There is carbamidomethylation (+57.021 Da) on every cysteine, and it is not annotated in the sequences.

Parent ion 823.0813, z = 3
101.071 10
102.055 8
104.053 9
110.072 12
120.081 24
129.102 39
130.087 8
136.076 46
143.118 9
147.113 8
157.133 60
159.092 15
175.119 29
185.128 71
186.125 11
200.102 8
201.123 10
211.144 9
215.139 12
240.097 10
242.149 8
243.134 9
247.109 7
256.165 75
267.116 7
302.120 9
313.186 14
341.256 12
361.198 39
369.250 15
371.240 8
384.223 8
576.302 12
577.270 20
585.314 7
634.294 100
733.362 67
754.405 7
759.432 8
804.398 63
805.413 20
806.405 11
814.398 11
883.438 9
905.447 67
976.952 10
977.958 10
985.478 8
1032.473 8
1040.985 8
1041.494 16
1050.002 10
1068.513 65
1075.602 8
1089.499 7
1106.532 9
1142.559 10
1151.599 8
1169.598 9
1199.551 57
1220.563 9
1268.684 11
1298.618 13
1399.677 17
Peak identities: 175.119 is y1, 361.198 is y2, 577.270 is y4, 634.294 is y5, 733.362 is y6, 804.398 is y7, 905.447 is y8, 1068.513 is y9, 1199.551 is y10, 1298.618 is y11, 1399.677 is y12, 1050.002 is y18(2+), 1106.532 is y19(2+), 185.128 is b2, 256.165 is b3, 369.250 is b4, 754.405 is b7, 585.314 is b11(2+), 1268.684 is b12, 976.952 is y17-H2O(2+), 1040.985 is y18-H2O(2+), 1151.599 is b11-H2O, 576.302 is b11-H2O(2+), 157.133 is a2, 341.256 is a4, 186.125 is internal GK, 201.123 is internal TV, 242.149 is internal LQ, 313.186 is internal ALQ, 101.071 is immonium Q, 102.055 is immonium E, 104.053 is immonium M, 136.076 is immonium Y, 159.092 is immonium W, 1041.494 is y18-H2O(2+) iso1
Proposed peptide: ALALQQEEGKTVMYTAVGSEWR - secure, 99%
Modifications: none | Monoisotopic mass: 2466.2213 Da | Mass error: +0.3 ppm | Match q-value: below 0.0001 | Measured neutral mass: 2466.222 Da

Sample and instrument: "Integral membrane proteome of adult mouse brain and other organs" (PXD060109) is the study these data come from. The sample comes from Mus musculus. The sample: genotype: wild type; material: heart; extract: integral membrane fraction (carbonate-extracted); time: adult. The digest was prepared with trypsin.